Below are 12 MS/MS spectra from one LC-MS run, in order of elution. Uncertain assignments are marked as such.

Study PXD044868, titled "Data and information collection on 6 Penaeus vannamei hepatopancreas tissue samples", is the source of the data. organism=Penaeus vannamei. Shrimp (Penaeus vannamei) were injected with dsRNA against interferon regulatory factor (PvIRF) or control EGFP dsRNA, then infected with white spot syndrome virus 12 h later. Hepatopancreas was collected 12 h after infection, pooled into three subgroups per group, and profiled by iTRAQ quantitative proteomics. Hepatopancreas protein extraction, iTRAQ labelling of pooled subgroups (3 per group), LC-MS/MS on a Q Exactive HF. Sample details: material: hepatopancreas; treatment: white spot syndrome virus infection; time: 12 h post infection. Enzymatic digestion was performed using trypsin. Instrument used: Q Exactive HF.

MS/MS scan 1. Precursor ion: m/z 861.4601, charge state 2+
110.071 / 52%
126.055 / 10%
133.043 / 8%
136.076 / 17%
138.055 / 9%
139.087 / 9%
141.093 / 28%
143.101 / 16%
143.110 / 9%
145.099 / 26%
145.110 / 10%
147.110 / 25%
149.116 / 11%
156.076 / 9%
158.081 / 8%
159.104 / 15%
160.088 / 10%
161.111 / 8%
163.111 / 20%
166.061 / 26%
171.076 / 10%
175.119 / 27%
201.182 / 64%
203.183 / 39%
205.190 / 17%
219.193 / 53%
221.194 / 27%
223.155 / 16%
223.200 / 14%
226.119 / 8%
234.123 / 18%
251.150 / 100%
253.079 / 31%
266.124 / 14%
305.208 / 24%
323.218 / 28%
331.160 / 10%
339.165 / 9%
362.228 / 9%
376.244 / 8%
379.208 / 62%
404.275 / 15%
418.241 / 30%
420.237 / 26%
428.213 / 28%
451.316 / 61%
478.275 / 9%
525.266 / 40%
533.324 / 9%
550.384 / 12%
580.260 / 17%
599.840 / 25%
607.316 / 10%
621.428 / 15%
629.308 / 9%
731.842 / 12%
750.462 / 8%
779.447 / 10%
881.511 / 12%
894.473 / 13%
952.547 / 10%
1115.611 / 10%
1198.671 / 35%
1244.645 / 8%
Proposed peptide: LHQVEYAMEAVK(itraq8)
Est. probability: 99%
Modified residues: an iTRAQ 8-plex tag on K12
Neutral mass: 1720.906 Da
Fragment matches:
imm H: 110.07
imm Y: 136.08
a2: 223.16
b2: 251.15
b3: 379.21
y1: 451.32
b4: 478.28
y2: 550.38
b5: 607.32
y3: 621.43
y4: 750.46
y5: 881.51
y6: 952.55
y7: 1115.61
y8: 1244.65

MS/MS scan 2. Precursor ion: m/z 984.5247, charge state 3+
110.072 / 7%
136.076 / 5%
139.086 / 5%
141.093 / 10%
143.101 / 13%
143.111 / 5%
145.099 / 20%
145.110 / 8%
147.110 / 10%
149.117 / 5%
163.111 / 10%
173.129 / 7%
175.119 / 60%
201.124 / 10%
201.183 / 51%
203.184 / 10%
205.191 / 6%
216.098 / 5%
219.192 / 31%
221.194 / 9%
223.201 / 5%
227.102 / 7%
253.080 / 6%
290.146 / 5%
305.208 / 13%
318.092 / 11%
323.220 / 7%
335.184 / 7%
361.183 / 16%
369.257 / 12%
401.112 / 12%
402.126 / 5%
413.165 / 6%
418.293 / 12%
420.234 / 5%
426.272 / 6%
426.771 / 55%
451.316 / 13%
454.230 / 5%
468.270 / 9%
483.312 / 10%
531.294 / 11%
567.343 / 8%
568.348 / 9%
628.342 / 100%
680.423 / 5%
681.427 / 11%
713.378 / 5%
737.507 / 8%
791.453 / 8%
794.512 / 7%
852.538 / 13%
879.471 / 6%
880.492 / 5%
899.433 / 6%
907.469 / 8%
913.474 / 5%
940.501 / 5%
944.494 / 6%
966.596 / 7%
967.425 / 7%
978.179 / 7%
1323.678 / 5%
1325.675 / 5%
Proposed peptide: (itraq8)-K(itraq8)DLFANIVMSGGSTMYPGIADR
Est. probability: 25%
Other contenders: (itraq8)-K(itraq8)DLFANVVMSGGTTMYPGIADR (prob. 20%); other (prob. 55%)
The fragments do not clearly separate these candidates.
Neutral mass: 2950.552 Da
Fragment matches, taking the likeliest candidate:
imm Y: 136.08
y1: 175.12
y2: 290.15
y3: 361.18
b1++: 369.26
b2++: 426.77
internal PGIAD: 454.23
b3++: 483.31
y5: 531.29
y6: 628.34
b1: 737.51
b2: 852.54

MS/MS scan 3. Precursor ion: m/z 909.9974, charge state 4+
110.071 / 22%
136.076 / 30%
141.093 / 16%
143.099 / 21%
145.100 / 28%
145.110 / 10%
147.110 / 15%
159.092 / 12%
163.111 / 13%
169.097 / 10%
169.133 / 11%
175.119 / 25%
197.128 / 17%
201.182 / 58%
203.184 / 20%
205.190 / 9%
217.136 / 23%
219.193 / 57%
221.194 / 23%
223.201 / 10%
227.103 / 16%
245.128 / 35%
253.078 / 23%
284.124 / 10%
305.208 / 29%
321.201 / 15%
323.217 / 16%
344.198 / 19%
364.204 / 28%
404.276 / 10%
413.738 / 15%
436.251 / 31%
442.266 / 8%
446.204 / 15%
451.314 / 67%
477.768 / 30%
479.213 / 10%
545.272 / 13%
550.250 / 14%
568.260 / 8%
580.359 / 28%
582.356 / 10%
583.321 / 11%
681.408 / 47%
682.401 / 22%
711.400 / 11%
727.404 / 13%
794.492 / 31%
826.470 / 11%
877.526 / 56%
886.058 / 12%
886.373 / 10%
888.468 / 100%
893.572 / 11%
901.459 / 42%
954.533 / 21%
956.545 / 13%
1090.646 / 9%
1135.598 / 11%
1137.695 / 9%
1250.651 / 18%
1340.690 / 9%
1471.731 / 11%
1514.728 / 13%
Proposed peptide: (itraq8)-GHLDVQPALK(itraq8)EDGWDTEPFVLTEK(itraq8)
Est. probability: 90%
Modified residues: an iTRAQ 8-plex tag on the N-terminus, an iTRAQ 8-plex tag on K10 and an iTRAQ 8-plex tag on K24
Neutral mass: 3635.960 Da
Fragment matches:
imm H: 110.07
imm W: 159.09
internal PFV: 344.20
b4++: 364.20
b5++: 413.74
y1: 451.31
b6++: 477.77
y2: 580.36
y3: 681.41
b4: 727.40
y4: 794.49
b5: 826.47
y5: 893.57
b6: 954.53
b12++: 956.55
b15++: 1135.60
y7: 1137.70
b17++: 1250.65

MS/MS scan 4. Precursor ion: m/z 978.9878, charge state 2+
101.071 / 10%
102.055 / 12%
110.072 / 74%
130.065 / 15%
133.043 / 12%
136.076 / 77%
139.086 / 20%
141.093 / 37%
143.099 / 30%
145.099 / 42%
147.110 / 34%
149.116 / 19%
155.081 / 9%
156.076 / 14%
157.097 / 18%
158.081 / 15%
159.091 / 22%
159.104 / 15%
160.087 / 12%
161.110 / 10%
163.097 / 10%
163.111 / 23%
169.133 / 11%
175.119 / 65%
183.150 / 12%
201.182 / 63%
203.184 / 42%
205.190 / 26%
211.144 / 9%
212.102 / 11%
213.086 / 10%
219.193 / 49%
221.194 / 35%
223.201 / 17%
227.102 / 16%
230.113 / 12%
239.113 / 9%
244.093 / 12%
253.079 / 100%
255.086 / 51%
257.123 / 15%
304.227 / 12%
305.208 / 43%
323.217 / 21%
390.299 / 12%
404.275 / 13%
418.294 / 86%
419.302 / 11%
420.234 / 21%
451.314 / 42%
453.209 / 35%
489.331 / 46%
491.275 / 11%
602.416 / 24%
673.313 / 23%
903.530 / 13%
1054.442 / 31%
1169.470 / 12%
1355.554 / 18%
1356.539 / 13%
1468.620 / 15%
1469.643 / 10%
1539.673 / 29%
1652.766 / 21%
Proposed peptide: (itraq8)-LALWDTAGQEDYDR
Est. probability: 99%
Modified residues: an iTRAQ 8-plex tag on the N-terminus
Neutral mass: 1955.961 Da
Fragment matches:
imm Q: 101.07
imm E: 102.06
imm Y: 136.08
imm W: 159.09
y1: 175.12
internal TAG-H2O: 212.10
internal TAG: 230.11
internal AGQ: 257.12
a1: 390.30
b1: 418.29
y3: 453.21
b2: 489.33
b3: 602.42
b5: 903.53
y9: 1054.44
y10: 1169.47
y11: 1355.55
y12: 1468.62
y13: 1539.67

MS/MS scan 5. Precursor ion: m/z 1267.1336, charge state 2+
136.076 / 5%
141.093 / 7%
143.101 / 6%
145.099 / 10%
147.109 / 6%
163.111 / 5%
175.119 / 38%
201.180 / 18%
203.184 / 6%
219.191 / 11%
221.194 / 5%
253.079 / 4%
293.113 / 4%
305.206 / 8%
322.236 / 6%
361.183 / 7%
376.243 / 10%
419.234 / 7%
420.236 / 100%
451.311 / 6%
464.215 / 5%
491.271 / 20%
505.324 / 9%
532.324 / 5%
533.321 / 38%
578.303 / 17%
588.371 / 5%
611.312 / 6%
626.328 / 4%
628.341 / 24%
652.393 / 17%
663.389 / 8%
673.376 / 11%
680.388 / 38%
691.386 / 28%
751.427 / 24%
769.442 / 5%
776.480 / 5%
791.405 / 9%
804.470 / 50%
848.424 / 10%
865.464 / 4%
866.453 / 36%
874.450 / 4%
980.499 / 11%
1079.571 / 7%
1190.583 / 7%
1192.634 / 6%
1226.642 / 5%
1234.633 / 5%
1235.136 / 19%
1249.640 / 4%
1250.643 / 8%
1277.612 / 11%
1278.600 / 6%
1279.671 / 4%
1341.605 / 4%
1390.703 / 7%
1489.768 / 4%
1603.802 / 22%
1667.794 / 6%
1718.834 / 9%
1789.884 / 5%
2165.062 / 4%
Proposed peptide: (itraq8)-DLFAN(deam)NVLSGGTTM(ox)YPGIADR
Est. probability: 98%
Modified residues: an iTRAQ 8-plex tag on the N-terminus, deamidation on N5 and oxidation on M14
Neutral mass: 2532.253 Da
Fragment matches:
imm Y: 136.08
y1: 175.12
y3: 361.18
b1: 420.24
a2: 505.32
b2: 533.32
y6-NH3: 611.31
y6: 628.34
a3: 652.39
b3: 680.39
b4: 751.43
y7: 791.41
b5: 866.45
b6: 980.50
b7: 1079.57
y12-CH4SO: 1190.58
b8: 1192.63
y13-CH4SO: 1277.61
b9: 1279.67
y13: 1341.61
y15-CH4SO: 1489.77
y16-CH4SO: 1603.80
y16: 1667.79
y17-CH4SO: 1718.83

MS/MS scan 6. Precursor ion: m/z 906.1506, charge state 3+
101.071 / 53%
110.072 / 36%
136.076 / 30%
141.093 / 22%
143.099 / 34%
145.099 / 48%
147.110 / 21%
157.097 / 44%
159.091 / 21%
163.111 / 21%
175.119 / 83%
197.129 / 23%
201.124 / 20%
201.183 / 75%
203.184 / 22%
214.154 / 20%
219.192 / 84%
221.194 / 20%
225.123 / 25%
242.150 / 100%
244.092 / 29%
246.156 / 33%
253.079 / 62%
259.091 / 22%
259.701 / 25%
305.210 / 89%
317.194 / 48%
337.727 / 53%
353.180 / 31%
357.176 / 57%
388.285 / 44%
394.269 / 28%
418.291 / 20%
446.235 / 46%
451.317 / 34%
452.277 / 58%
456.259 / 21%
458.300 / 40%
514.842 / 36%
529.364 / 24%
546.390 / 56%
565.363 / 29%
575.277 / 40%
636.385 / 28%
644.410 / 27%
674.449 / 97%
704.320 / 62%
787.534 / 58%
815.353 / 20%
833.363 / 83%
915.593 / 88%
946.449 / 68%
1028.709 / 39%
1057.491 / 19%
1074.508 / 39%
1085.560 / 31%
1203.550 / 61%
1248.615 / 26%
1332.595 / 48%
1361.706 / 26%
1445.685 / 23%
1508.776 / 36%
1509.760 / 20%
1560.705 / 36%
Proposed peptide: K(itraq8)LQLQIQDLEEQLEEEEAAR
Est. probability: 60%
Other contenders: (itraq8)-KLQLQIQDLEEQLEEEEAAR (prob. 35%)
Same sequence; the site is what is uncertain.
Neutral mass: 2715.430 Da
Fragment matches, taking the likeliest candidate:
imm Q: 101.07
y1: 175.12
internal LQ-CO: 214.15
internal LQ: 242.15
internal QD: 244.09
y2: 246.16
internal EE: 259.09
y3: 317.19
b3++: 337.73
internal IQD: 357.18
b4++: 394.27
y4: 446.24
b5++: 458.30
b6++: 514.84
b2-NH3: 529.36
b2: 546.39
y5: 575.28
b8++: 636.39
b3: 674.45
y6: 704.32
b4: 787.53
y7-H2O: 815.35
y7: 833.36
b5: 915.59
y8: 946.45
y9: 1074.51
y10: 1203.55
y11: 1332.60
y12: 1445.69
y13: 1560.71

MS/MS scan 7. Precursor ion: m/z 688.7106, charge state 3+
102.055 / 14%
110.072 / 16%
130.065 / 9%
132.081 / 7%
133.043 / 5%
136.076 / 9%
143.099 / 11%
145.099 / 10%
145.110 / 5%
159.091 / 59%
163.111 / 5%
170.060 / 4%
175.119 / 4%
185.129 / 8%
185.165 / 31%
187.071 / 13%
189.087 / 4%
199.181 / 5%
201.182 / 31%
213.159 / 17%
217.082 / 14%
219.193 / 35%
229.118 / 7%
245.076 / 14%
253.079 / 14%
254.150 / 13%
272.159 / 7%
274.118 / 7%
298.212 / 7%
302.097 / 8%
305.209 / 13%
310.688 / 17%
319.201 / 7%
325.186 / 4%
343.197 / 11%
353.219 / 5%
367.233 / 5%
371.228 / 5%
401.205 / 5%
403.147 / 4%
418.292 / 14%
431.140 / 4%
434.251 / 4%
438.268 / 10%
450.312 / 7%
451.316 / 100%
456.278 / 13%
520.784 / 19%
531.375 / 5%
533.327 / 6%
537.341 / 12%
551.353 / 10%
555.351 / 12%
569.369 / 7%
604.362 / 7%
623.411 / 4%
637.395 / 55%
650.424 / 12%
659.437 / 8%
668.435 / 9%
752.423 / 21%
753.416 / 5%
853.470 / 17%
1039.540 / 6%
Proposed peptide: VLGTLALIDEGETDWK(itraq8)
Est. probability: 99%
Modified residues: an iTRAQ 8-plex tag on K16
Neutral mass: 2063.110 Da
Fragment matches:
imm E: 102.06
imm W: 159.09
internal LA: 185.13
a2: 185.17
internal EG: 187.07
internal TD-CO: 189.09
b2: 213.16
internal TD: 217.08
internal ID: 229.12
internal DE: 245.08
internal LGT-H2O: 254.15
internal LGT: 272.16
internal LAL: 298.21
internal DEG: 302.10
y2-NH3++: 310.69
y2++: 319.20
internal GTLA: 343.20
b4-H2O: 353.22
b4: 371.23
internal GETD: 403.15
internal DEGE: 431.14
y1: 451.32
b6-H2O: 537.34
b6: 555.35
y2: 637.40
b7-H2O: 650.42
b7: 668.44
y3: 752.42
y4: 853.47
y6: 1039.54

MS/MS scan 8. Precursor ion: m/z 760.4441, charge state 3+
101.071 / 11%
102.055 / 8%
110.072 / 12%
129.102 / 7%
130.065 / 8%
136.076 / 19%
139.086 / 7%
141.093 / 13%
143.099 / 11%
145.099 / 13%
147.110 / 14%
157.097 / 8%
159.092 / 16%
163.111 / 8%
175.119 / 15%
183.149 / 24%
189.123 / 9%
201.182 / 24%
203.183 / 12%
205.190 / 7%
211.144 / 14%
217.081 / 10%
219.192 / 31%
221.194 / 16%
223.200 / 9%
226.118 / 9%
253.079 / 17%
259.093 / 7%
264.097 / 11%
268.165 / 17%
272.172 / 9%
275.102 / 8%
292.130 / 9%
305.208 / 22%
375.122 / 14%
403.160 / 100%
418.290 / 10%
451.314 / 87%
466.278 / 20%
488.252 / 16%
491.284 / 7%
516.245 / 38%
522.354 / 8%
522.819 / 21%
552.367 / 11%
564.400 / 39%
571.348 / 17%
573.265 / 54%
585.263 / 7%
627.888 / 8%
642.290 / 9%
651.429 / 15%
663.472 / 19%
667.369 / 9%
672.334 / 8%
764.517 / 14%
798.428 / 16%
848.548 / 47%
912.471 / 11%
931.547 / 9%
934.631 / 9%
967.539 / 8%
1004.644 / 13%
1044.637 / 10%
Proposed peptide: (itraq8)-REVIELPLLNPELFHR
Est. probability: 75%
Other contenders: other (prob. 25%)
Neutral mass: 2278.310 Da
Fragment matches:
imm E: 102.06
imm H: 110.07
y1: 175.12
b5++: 466.28
b6++: 522.82
b7++: 571.35
b8++: 627.89
y6: 798.43
y7: 912.47
b5: 931.55
b6: 1044.64

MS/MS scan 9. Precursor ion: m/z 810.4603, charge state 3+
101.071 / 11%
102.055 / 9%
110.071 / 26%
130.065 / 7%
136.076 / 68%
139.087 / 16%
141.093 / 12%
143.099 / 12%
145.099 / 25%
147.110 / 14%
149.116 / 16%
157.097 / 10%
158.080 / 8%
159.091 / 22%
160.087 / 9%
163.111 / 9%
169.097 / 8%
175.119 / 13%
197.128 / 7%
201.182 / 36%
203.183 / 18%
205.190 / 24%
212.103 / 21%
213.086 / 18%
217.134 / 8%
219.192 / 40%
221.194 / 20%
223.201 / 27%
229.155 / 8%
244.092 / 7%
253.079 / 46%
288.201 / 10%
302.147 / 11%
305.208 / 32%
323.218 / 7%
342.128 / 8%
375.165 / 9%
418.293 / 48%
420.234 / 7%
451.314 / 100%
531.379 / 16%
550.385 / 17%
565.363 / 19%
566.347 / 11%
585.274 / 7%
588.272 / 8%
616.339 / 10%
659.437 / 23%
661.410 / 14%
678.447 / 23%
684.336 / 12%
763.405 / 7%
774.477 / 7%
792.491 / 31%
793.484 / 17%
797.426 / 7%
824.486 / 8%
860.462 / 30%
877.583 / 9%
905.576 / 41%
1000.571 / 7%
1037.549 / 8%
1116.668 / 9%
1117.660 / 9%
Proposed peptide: (itraq8)-IFIGGLPNYLNEDQVK(itraq8) selected as M+1
Est. probability: 60%
Other contenders: (itraq8)-IFIGGLPNYLN(deam)EDQVK(itraq8) (prob. 30%); (itraq8)-IFIGGLPNYLNEDQ(deam)VK(itraq8) (prob. 10%)
The extra dalton could be deamidation or an isotope peak.
Neutral mass: 2428.359 Da (M+1 peak)
Fragment matches, taking the likeliest candidate:
imm Q: 101.07
imm E: 102.06
imm Y: 136.08
internal PNY: 375.17
b1: 418.29
y1: 451.31
y2: 550.39
b2: 565.36
y3-NH3: 661.41
b3: 678.45
b5-H2O: 774.48
b5: 792.49
a6: 877.58
b6: 905.58
b8: 1116.67

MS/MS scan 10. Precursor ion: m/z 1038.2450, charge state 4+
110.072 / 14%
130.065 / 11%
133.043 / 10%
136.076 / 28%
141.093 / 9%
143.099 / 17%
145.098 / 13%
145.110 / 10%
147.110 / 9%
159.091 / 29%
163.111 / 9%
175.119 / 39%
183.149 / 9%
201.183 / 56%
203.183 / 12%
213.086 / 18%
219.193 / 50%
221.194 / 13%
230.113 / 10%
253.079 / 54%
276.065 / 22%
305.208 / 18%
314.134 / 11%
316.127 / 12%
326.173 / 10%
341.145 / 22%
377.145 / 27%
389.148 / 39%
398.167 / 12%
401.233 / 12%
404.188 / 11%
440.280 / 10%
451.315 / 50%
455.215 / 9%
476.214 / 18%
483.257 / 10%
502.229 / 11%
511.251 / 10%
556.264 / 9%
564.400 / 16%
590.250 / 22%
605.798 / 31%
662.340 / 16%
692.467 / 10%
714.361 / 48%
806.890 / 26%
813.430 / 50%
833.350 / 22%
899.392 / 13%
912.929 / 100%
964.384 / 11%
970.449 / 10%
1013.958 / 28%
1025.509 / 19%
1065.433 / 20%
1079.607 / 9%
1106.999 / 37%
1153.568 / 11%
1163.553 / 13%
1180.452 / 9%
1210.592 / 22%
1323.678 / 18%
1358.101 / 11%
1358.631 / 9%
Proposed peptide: IMRPTDVPDQGLLC(cam)DLLWSDPDK(itraq8)DTMGWGENDR
Est. probability: 99%
Modified residues: carbamidomethylation on C14 and an iTRAQ 8-plex tag on K23
Neutral mass: 4148.951 Da
Fragment matches:
imm C(cam): 133.04
imm W: 159.09
y1: 175.12
internal PD: 213.09
internal C(cam)D: 276.07
internal PTD: 314.13
internal PDQ: 341.15
internal LC(cam)D: 389.15
internal PDQG: 398.17
b3: 401.23
y3: 404.19
internal LWSD: 502.23
internal PDQGL: 511.25
y5: 590.25
b11++: 605.80
b12++: 662.34
b6: 714.36
y11++: 806.89
b7: 813.43
y7: 833.35
y13++: 912.93
y14++: 970.45
y15++: 1013.96
b9: 1025.51
y9: 1065.43
y16++: 1107.00
b10: 1153.57
b11: 1210.59
b12: 1323.68

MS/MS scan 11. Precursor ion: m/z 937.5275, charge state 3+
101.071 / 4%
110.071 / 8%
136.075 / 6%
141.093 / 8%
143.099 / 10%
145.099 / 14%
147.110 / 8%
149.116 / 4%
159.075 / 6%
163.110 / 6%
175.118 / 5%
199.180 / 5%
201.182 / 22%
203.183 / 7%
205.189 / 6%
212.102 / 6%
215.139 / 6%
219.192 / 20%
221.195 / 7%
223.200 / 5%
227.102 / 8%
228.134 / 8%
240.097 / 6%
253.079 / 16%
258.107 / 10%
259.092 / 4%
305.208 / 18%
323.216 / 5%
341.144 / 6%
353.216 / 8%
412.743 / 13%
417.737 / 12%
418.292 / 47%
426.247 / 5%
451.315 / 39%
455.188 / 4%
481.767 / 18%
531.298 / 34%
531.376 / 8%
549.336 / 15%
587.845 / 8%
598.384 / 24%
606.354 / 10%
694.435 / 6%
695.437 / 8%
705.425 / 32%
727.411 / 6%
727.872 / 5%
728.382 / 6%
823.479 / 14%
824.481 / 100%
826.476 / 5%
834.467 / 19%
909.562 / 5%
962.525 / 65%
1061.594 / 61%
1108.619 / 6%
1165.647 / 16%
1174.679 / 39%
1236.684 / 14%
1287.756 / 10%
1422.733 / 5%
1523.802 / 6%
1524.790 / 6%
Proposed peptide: (itraq8)-LMGVEQVIITNAAGGLNPEFK(itraq8) selected as M+1
Est. probability: 60%
Other contenders: (itraq8)-LMGVEQVIITN(deam)AAGGLNPEFK(itraq8) (prob. 40%)
The extra dalton could be deamidation or an isotope peak.
Neutral mass: 2809.561 Da (M+1 peak)
Fragment matches, taking the likeliest candidate:
imm Q: 101.07
internal NP: 212.10
internal IT: 215.14
internal PE: 227.10
internal QV: 228.13
internal EQ-H2O: 240.10
internal EQ: 258.11
internal NPE: 341.14
y4++: 412.74
b1: 418.29
y1: 451.32
b2: 549.34
y2: 598.38
b3: 606.35
b4: 705.43
y4: 824.48
b5: 834.47
b6: 962.53
b7: 1061.59
y7: 1108.62
y8: 1165.65
b8: 1174.68
y9: 1236.68
b9: 1287.76

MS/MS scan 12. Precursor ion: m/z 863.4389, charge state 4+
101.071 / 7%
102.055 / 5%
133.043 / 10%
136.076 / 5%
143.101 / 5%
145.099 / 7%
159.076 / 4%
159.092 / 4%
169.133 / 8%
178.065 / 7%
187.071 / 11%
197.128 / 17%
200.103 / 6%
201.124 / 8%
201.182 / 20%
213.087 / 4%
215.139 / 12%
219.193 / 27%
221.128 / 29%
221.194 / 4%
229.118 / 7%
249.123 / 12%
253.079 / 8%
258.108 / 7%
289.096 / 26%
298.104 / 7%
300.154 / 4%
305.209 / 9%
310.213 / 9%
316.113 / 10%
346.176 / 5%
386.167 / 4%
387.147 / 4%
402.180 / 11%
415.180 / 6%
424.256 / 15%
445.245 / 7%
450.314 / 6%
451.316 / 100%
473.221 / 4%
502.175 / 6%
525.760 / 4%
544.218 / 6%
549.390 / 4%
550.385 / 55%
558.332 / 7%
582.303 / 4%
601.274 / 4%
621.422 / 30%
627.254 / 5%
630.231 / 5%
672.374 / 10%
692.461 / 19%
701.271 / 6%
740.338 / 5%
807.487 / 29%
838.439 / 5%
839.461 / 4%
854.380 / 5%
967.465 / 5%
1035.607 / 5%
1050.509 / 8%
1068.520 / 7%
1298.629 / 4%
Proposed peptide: TFPVINPSTEETIC(cam)QIAQGEEADIDAAVK(itraq8)
Est. probability: 90%
Modified residues: carbamidomethylation on C14 and an iTRAQ 8-plex tag on K29
Neutral mass: 3449.726 Da
Fragment matches:
imm Q: 101.07
imm E: 102.06
imm C(cam): 133.04
internal GE-CO: 159.08
internal PV-CO: 169.13
internal GE: 187.07
internal PV: 197.13
internal AQ: 200.10
internal DI-CO: 201.12
internal TI: 215.14
a2: 221.13
internal DI: 229.12
b2: 249.12
internal DAA: 258.11
internal C(cam)Q: 289.10
internal GEE-H2O: 298.10
internal ADI: 300.15
internal PVI: 310.21
internal GEE: 316.11
b3: 346.18
internal AQGE: 386.17
internal IC(cam)Q: 402.18
internal PSTE: 415.18
internal PVIN: 424.26
b4: 445.25
y1: 451.32
internal EETI: 473.22
y2: 550.39
b5: 558.33
y3: 621.42
b6: 672.37
y4: 692.46
y5: 807.49
b8-H2O: 838.44
y7: 1035.61
b10-H2O: 1068.52
b12-H2O: 1298.63